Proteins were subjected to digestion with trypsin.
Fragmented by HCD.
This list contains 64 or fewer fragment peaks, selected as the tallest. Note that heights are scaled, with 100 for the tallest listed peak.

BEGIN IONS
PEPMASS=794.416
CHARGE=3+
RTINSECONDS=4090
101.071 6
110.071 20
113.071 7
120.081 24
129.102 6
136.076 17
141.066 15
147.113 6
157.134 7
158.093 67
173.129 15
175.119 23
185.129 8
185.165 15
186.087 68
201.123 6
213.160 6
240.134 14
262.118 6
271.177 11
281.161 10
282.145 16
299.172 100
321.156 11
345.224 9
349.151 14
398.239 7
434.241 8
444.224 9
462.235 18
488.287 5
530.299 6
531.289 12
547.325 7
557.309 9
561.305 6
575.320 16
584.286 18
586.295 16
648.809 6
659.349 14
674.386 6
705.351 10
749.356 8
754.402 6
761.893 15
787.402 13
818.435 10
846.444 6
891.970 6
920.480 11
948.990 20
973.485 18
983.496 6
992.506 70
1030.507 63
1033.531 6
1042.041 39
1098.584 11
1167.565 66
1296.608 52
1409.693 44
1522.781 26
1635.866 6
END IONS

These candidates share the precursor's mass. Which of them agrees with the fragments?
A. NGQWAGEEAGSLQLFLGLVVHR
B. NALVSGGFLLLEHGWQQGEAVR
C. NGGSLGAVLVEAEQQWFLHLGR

Selected: B, NALVSGGFLLLEHGWQQGEAVR. Matches (b and y ions) = 1 for A, 26 for B and 2 for C.

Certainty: 0.99
Peak annotations: imm Q 101.071; imm H 110.071; imm F 120.081; internal AL-CO 157.134; a(2) 158.093; y(1) 175.119; internal AL 185.129; internal LV-CO 185.165; b(2) 186.087; internal LV 213.160; internal GGF 262.118; a(3) 271.177; b(3)-H2O 281.161; b(3)-NH3 282.145; b(3) 299.172; y(3) 345.224; internal SGGF 349.151; b(4) 398.239; y(5) 531.289; y(10)^2 584.286; y(11)^2 648.809; y(6) 659.349; y(12)^2 705.351; y(13)^2 761.893; y(7) 787.402; y(14)^2 818.435; y(15)^2 891.970; y(16)^2 920.480; y(17)^2 948.990; y(8) 973.485; y(18)-H2O^2 983.496; y(18)^2 992.506; y(9) 1030.507; y(19)-NH3^2 1033.531; y(19)^2 1042.041; y(20)^2 1098.584; y(10) 1167.565; y(11) 1296.608; y(12) 1409.693; y(13) 1522.781; y(14) 1635.866